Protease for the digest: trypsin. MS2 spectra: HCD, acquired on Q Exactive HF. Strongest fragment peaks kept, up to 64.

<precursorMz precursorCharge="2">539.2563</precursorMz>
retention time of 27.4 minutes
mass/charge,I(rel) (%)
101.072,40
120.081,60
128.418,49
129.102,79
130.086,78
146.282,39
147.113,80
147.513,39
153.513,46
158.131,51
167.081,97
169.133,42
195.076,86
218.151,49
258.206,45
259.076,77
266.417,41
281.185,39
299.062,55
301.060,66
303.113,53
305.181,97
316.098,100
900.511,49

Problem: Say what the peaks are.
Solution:
101.072: Q immonium
129.102: y(1)-18
130.086: y(1)-17
147.113: y(1)
195.076: b(2)-64
218.151: y(2)
259.076: b(2)
303.113: internal GMN
305.181: y(3)
316.098: b(3)

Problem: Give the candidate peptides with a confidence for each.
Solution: (pyro)-QM(ox)GMNVISAK (very high, 98%)

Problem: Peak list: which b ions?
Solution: b2 and b3.